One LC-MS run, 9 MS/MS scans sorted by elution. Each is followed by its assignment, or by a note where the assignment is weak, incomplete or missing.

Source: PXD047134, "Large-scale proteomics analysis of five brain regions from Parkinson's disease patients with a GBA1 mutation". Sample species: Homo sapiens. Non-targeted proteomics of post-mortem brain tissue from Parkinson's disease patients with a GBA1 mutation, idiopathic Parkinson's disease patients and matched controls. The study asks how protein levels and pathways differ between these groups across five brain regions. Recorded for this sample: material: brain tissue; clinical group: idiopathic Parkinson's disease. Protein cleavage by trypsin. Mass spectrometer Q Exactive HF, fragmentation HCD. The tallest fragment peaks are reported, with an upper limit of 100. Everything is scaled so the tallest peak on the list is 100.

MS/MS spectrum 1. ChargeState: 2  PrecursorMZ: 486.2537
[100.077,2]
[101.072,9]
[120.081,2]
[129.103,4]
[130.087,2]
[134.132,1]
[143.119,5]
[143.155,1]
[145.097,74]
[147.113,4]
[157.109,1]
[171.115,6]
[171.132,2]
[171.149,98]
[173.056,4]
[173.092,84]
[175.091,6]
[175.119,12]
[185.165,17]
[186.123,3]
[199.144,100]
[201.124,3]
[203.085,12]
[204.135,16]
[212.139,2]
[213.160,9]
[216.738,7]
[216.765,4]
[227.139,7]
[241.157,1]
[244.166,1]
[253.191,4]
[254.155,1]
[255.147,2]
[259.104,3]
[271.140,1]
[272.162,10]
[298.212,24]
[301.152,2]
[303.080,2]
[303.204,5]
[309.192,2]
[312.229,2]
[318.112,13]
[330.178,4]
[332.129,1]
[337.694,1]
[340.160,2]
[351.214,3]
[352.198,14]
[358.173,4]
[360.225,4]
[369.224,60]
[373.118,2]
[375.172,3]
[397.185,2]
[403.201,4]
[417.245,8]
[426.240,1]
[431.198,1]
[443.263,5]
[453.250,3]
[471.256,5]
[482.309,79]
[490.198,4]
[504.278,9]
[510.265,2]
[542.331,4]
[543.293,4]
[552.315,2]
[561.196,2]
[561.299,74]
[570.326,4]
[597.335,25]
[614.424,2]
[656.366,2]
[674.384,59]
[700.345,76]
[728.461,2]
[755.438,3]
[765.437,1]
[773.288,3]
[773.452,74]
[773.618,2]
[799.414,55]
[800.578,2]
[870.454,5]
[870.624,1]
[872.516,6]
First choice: TAVCDIPPR
Assignment confidence: very high, 99%
Molecular formula: C41H70N12O13S
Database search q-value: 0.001
Neutral mass: 970.493 Da
Assigned peaks:
internal AV-CO 143.119
a2 145.097
y1-H2O 157.109
internal AV 171.115
b2 173.092
internal VC-CO 175.091
y1 175.119
internal VC 203.085
a3 244.166
y2-NH3 255.147
b3 272.162
internal VCD 318.112
internal CDI 332.129
y3-H2O 351.214
y3-NH3 352.198
y3 369.224
b4 375.172
internal VCDI 431.198
y4 482.309
b5 490.198
y5 597.335
y7 799.414
y8 870.454

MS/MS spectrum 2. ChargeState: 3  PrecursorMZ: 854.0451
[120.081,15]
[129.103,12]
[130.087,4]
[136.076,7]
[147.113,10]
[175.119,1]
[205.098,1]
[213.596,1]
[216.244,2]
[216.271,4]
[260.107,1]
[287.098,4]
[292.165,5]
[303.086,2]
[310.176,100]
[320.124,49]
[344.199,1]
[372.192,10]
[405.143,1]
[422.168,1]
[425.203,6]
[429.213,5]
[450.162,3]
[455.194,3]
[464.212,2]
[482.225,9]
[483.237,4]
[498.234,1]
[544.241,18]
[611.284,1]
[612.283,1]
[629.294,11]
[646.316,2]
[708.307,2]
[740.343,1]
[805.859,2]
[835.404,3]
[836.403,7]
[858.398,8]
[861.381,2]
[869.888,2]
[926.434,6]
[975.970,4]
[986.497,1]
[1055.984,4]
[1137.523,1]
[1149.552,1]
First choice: N[Deamidated]GNYC[Carbamidomethyl]VLQMDQSYKPDENEVR
Assignment confidence: high, 85%
Also possible: NGN[Deamidated]YC[Carbamidomethyl]VLQMDQSYKPDENEVR (very low, 15%)
The fragments leave the site open.
Molecular formula: C106H162N30O40S2
Neutral mass: 2559.113 Da
Assigned peaks under the best match:
immonium Y 136.076
y1 175.119
b3 287.098
a4 422.168
b4 450.162
y5-NH3 629.294
y5 646.316
y12++ 740.343
y13++ 805.859
y7 858.398
y14-NH3++ 861.381
y14++ 869.888
y15++ 926.434
y16++ 975.970
y8 986.497
y17++ 1055.984
y18++ 1137.523
y9 1149.552

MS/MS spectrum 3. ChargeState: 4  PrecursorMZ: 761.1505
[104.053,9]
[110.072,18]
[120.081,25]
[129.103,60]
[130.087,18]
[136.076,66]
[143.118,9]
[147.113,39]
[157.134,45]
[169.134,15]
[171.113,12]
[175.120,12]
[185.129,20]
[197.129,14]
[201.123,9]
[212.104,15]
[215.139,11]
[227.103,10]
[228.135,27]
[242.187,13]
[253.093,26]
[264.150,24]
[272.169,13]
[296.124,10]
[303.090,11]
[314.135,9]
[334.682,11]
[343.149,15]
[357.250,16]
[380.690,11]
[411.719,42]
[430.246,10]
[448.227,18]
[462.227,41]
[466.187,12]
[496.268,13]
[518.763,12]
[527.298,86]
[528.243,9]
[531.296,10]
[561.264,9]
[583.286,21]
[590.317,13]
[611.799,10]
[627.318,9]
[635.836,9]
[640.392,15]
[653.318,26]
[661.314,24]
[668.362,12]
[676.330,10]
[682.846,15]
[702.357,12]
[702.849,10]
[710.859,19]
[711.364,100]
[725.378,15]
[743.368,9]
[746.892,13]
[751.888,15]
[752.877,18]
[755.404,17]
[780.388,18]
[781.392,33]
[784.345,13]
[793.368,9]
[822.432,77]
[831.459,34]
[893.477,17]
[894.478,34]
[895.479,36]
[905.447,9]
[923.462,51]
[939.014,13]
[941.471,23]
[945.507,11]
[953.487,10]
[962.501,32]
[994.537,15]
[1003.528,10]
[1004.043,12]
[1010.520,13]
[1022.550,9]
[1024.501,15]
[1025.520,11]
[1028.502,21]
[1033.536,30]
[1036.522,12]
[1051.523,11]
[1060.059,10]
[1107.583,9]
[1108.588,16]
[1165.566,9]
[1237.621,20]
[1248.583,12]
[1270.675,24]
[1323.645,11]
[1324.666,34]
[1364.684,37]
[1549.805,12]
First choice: ALSDHHVYLEGTLLKPNMVTPGHACPIK
Assignment confidence: very high, 99%
Molecular formula: C136H217N37O38S2
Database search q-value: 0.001
Neutral mass: 3040.573 Da
Assigned peaks:
immonium M 104.053
immonium H 110.072
y1-H2O 129.103
y1-NH3 130.087
immonium Y 136.076
y1 147.113
a2 157.134
b2 185.129
y2-H2O 242.187
y6++ 334.682
y3 357.250
b7++ 380.690
y8++ 411.719
b8++ 462.227
internal PGHAC 466.187
b9++ 518.763
y5 531.296
b10++ 583.286
b11++ 611.799
b12-H2O++ 653.318
b6 661.314
y6 668.362
y13++ 682.846
y7 725.378
y14++ 746.892
y8 822.432
y18++ 939.014
y19-H2O++ 994.537
y19++ 1003.528
b18++ 1010.520
y10 1022.550
b9 1036.522
b19++ 1060.059
b10 1165.566
b12 1323.645
y13 1364.684
b14 1549.805

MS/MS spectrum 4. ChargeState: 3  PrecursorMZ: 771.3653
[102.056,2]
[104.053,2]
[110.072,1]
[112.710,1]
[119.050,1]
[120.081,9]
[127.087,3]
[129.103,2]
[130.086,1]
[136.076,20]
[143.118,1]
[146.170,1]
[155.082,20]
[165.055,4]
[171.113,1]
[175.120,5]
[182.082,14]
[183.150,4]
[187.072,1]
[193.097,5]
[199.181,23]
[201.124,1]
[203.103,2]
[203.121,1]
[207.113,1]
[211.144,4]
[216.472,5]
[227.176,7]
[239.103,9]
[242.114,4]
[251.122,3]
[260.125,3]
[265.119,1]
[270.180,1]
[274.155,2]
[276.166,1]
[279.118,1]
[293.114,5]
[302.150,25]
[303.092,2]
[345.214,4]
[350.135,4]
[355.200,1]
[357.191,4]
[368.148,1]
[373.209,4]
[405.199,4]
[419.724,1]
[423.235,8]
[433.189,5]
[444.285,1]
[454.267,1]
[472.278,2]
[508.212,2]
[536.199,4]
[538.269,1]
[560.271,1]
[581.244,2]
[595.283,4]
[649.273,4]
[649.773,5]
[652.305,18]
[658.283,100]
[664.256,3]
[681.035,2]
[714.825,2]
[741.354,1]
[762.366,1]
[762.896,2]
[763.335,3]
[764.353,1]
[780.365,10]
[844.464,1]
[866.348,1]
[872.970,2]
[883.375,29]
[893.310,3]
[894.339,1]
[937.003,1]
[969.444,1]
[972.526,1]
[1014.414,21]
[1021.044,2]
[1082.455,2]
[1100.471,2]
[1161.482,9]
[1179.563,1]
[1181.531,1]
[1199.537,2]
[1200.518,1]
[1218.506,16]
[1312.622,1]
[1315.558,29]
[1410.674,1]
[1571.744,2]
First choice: TTGIVMDSGDGVTHTVPIYEGY
Assignment confidence: high, 90%
Molecular formula: C101H154N24O36S
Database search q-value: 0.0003
Neutral mass: 2311.074 Da
Assigned peaks:
immonium E 102.056
immonium M 104.053
immonium H 110.072
immonium Y 136.076
y1 182.082
b2 203.103
y2 239.103
b3-H2O 242.114
b3 260.125
a4 345.214
y3-H2O 350.135
b4-H2O 355.200
y3 368.148
b4 373.209
a5 444.285
b5-H2O 454.267
b5 472.278
y6 741.354
y10 1179.563
b16 1571.744

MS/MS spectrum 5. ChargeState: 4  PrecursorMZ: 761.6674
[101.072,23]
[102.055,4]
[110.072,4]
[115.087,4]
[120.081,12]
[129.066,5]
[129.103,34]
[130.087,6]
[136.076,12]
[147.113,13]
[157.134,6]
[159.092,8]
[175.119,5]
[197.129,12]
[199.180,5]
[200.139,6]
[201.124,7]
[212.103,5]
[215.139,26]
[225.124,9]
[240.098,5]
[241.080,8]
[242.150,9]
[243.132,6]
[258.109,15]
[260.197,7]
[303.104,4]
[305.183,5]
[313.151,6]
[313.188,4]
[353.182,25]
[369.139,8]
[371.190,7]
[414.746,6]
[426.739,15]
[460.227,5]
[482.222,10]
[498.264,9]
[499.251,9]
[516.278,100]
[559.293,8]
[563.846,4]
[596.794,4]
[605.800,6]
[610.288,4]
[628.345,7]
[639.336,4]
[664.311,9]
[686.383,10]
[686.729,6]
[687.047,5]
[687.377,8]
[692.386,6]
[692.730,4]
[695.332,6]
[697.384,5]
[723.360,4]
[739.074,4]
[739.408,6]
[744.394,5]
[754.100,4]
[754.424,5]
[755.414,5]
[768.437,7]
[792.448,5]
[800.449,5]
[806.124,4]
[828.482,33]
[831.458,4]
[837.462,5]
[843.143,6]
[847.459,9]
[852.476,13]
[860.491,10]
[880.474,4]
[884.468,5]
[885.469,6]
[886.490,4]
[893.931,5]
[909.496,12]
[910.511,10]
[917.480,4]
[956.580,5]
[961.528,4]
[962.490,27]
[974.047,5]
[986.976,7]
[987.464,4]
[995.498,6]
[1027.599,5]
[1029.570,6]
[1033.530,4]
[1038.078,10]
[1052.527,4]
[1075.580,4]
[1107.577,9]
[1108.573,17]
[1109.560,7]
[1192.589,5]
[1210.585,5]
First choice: ELQEQLAR[Deamidated]QQVHVELDVAKPDLTAALK
Assignment confidence: moderate, 75%
Also possible: ELQEQLARQ[Deamidated]QVHVELDVAKPDLTAALK (very low, 5%)
The fragments leave the site open.
Neutral mass: 3042.640 Da
Assigned peaks under the best match:
immonium Q 101.072
a1 102.055
immonium H 110.072
y1-H2O 129.103
y1-NH3 130.087
y1 147.113
a2 215.139
b2-H2O 225.124
b2 243.132
y2 260.197
internal QLA 313.188
b3-H2O 353.182
b3 371.190
y8++ 414.746
b4-H2O 482.222
internal LQEQ 499.251
y11++ 563.846
b5-H2O 610.288
y19+++ 692.386
b6-H2O 723.360
b19+++ 739.408
y21+++ 768.437
y22+++ 806.124
y8 828.482
y16++ 860.491
y9 956.580
y18++ 974.047
y10 1027.599
y19-NH3++ 1029.570
y19++ 1038.078
b19++ 1108.573

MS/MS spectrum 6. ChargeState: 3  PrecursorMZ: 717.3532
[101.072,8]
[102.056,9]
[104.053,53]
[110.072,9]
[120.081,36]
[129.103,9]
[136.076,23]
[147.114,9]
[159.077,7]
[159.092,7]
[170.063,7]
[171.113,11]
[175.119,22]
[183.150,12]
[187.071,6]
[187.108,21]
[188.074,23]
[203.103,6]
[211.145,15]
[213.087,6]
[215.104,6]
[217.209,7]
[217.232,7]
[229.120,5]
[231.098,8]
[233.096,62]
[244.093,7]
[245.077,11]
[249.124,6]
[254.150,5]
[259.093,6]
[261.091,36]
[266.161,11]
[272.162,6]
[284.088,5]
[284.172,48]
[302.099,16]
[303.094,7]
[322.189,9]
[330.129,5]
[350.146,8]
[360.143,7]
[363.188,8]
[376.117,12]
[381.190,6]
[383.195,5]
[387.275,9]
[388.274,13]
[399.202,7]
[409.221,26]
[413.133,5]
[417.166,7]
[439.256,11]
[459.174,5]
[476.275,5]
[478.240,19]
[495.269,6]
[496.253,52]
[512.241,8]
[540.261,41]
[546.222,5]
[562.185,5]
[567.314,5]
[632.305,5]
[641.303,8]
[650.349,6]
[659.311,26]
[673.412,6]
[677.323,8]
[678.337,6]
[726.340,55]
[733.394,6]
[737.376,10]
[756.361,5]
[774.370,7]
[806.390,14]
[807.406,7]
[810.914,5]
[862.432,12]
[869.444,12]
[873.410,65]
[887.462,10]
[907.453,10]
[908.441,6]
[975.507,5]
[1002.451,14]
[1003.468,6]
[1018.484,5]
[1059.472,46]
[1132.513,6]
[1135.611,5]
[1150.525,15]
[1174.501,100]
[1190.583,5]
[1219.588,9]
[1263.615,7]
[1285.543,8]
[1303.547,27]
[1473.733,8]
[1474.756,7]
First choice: LGTEEFPLIDQTFYPN[Deamidated]HK
Assignment confidence: very high, 99%
Molecular formula: C100H144N22O31
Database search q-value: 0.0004
Neutral mass: 2149.038 Da
Assigned peaks:
immonium Q 101.072
immonium E 102.056
immonium H 110.072
immonium F 120.081
y1-H2O 129.103
immonium Y 136.076
y1 147.114
b2 171.113
b3-H2O 254.150
y2-H2O 266.161
b3 272.162
y2 284.172
internal PN[Deamidated]H 350.146
internal TEE 360.143
y3-H2O 381.190
b4-H2O 383.195
y3 399.202
internal GTEE 417.166
internal PLID 439.256
y4-H2O 478.240
y4 496.253
b5-H2O 512.241
internal PLIDQ 567.314
y10++ 632.305
y5 659.311
b6 677.323
y12++ 737.376
b7-H2O 756.361
b7 774.370
y6 806.390
y13++ 810.914
b8-H2O 869.444
b8 887.462
y7 907.453
y8-NH3 1018.484
y9-H2O 1132.513
y9 1150.525
y10 1263.615
y12 1473.733

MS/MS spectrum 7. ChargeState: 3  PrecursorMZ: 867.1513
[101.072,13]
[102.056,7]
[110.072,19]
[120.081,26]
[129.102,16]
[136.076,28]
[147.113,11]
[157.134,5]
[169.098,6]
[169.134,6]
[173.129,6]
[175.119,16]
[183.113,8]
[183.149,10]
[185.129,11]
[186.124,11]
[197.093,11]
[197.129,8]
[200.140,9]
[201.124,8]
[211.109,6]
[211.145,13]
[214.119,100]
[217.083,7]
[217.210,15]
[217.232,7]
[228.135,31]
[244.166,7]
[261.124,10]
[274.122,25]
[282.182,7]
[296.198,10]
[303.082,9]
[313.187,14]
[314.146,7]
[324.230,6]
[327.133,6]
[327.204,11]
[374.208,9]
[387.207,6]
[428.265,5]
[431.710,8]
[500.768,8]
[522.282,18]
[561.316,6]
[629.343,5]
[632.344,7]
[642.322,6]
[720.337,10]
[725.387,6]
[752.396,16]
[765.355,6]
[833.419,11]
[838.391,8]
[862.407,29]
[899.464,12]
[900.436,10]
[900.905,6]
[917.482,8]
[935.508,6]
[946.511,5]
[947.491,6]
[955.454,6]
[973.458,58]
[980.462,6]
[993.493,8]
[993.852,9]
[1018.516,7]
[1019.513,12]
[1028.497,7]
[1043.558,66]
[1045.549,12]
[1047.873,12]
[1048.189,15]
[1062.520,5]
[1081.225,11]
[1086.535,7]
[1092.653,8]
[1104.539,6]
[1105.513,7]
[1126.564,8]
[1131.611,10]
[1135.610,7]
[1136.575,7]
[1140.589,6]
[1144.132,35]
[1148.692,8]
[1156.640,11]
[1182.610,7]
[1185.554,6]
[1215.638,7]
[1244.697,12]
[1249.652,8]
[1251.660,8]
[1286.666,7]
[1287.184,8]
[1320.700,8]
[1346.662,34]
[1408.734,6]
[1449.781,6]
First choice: VNVPVIGGHAGK[Succinyl]TIIPLISQC[Carbamidomethyl]TPK
Assignment confidence: very low, 35%
Neutral mass: 2598.432 Da
Assigned peaks:
immonium Q 101.072
immonium H 110.072
y1-H2O 129.102
y1 147.113
a2 186.124
b2-NH3 197.093
b2 214.119
internal IGG 228.135
y2 244.166
internal VPV 296.198
b3 313.187
internal IIP 324.230
y3-H2O 327.204
y9++ 522.282
internal PVIGGH 561.316
y6 720.337
y7 833.419
y8 946.511
y9 1043.558
y21-NH3++ 1135.610
y21++ 1144.132
y10 1156.640

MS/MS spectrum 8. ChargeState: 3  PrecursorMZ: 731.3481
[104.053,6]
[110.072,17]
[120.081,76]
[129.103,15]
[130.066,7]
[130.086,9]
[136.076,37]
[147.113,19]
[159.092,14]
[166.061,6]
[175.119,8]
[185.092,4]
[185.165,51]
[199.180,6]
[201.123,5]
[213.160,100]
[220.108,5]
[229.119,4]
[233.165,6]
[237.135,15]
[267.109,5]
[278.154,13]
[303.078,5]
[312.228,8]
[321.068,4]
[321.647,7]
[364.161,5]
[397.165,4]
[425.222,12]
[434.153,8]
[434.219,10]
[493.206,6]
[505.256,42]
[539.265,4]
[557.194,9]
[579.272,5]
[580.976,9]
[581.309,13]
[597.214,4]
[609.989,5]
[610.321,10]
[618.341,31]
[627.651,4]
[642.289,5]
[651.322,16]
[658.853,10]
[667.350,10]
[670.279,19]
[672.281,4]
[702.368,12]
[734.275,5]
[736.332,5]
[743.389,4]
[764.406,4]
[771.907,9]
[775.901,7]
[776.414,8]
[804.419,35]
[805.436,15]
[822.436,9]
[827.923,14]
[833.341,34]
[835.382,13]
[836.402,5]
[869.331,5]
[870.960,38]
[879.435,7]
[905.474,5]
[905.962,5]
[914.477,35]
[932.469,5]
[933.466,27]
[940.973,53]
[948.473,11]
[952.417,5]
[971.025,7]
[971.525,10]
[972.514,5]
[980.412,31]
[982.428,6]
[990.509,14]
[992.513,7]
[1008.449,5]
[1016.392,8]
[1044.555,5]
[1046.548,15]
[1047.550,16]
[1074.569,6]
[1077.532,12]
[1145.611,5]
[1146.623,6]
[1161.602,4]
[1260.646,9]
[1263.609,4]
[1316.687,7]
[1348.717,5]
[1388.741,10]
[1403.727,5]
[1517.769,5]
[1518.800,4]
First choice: TPDGTENGD[Dehydrated]FLALDLGGTNFR
Assignment confidence: very low, 10%
Also possible: TPD[Dehydrated]GTENGDFLALDLGGTNFR (very low, 10%); TPDGT[Dehydrated]ENGDFLALDLGGTNFR (very low, 5%); T[Dehydrated]PDGTENGDFLALDLGGTNFR (very low, 5%)
The fragments leave the site open.
Neutral mass: 2191.022 Da
Assigned peaks under the best match:
immonium F 120.081
y1 175.119
y6 651.322
y7 764.406
b9 869.331
y8 879.435
y9 992.513
b10 1016.392

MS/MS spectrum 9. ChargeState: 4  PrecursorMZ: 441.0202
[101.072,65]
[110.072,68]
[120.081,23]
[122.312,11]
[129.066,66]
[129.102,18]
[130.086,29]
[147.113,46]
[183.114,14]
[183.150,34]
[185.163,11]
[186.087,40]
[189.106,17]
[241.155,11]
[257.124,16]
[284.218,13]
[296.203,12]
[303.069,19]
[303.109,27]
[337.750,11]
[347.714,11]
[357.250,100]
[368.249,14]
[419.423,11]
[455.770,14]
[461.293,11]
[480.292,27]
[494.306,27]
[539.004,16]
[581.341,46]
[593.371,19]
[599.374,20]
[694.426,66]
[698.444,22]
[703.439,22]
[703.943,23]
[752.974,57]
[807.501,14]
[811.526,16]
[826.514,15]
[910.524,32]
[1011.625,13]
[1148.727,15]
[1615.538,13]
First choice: AGQVIRIICILSHPIK
Assignment confidence: very high, 99%
Molecular formula: C80H141N23O19S
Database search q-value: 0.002
Neutral mass: 1760.052 Da
Assigned peaks:
a2 101.072
immonium H 110.072
b2 129.066
y1-H2O 129.102
y1-NH3 130.086
y1 147.113
internal GQ 186.087
b3 257.124
y6++ 347.714
y3 357.250
y8++ 455.770
y4 494.306
y5 581.341
y6 694.426
y12++ 703.439
y12++ M+1 703.943
y13++ 752.974
y7 807.501
y8 910.524